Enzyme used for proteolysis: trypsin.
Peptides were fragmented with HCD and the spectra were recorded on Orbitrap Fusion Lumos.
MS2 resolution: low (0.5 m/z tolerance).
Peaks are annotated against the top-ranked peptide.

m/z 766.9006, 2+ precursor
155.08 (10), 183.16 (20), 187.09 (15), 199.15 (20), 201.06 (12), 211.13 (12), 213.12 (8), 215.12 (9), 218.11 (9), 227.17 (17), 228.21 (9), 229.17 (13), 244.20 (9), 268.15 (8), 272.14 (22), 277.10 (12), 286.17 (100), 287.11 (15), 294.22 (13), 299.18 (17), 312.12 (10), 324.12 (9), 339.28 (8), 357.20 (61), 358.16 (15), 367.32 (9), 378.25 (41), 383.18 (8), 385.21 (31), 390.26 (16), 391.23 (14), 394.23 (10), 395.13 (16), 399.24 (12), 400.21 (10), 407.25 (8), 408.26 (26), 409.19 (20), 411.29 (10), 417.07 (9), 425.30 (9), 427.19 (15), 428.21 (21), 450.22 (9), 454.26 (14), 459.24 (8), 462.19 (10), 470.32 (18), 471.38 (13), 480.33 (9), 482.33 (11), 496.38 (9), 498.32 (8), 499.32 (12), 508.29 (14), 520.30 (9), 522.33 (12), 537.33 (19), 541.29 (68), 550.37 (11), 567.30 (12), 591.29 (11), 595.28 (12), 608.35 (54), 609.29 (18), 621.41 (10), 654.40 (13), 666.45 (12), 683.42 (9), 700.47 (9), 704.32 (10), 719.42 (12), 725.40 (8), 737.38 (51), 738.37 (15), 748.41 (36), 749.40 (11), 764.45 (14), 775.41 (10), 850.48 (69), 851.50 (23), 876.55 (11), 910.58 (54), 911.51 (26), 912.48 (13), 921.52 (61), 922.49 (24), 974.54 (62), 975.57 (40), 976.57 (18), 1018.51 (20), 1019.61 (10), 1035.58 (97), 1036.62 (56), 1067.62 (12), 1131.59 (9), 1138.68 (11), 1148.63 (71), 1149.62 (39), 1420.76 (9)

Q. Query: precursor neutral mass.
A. 1531.787 Da [(m/z − 1.00728) × 2].

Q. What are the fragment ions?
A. y2 +FK = 294.22, y3 +N = 408.26, y4 +E = 537.33, y5 +A = 608.35, y6 +E = 737.38, y7 +L = 850.48, y8 +A = 921.52, y9 +N = 1035.58, y10 +L = 1148.63, b3 +LGD = 286.17, b4 +V = 385.21, b5 +L = 498.32, b7 +NA = 683.42, y3-H2O = 390.26, y4-NH3 = 520.30, y5-NH3 = 591.29, y9-NH3 = 1018.51, y10-NH3 = 1131.59, b3-H2O = 268.15, b4-H2O = 367.32, b5-H2O = 480.33, b6-NH3 = 595.28, a4 = 357.20, a5 = 470.32, y5 M+1 = 609.29, y6 M+1 = 738.37, y7 M+1 = 851.50, y8 M+1 = 922.49, y9-NH3 M+1 = 1019.61, y9 M+1 = 1036.62, y10 M+1 = 1149.62

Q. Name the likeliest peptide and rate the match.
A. LGDVLNALEAENFK
Conf.: 0.99

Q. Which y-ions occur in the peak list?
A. y2, y3, y4, y5, y6, y7, y8, y9 and y10.

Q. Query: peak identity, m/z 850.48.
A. At m/z 850.48 the ion is y7, which denotes the last 7 residues (LEAENFK), charge 1+.

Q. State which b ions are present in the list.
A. b3, b4, b5 and b7.